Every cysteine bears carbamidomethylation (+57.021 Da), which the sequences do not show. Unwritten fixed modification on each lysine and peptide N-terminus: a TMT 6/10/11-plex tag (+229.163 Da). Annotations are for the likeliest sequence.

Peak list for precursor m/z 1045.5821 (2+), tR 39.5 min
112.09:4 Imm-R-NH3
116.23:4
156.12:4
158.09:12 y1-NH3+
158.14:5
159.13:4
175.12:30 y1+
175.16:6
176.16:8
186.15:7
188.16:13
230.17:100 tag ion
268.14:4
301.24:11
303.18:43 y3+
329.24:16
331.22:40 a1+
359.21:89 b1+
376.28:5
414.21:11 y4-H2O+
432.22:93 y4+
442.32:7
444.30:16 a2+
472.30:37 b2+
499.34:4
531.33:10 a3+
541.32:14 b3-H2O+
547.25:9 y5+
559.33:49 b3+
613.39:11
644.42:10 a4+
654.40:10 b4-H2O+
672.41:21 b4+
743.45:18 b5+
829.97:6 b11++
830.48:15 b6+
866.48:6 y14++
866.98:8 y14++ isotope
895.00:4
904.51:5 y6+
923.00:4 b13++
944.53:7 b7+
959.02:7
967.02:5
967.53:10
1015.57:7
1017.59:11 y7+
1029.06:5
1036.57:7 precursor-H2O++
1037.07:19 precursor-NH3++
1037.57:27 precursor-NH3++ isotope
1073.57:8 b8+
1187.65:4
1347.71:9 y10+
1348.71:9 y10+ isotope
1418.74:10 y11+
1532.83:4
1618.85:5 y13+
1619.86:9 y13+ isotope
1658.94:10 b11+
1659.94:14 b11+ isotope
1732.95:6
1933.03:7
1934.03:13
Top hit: ELSLASNELKDEGAR, 99%
Monoisotopic mass: 2089.1421 Da
Precursor mass error: +3.6 ppm
Explained intensity: 82%
Source protein: Ribonuclease inhibitor (Rnh1, Q91VI7)
Organism: Mus musculus
Order not fixed by the main ion series: none

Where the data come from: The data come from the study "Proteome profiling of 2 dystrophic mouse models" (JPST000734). Source species: Mus musculus. The sample: strain: C57BL/6 background; material: tibialis anterior muscle; health: mixed: healthy and Duchenne muscular dystrophy models; multiplexed genotypes: wild type, mdx, mdx52 (3 mice each); fraction: IEF fraction 39. Digestion enzyme: trypsin. Acquired on Q Exactive with HCD.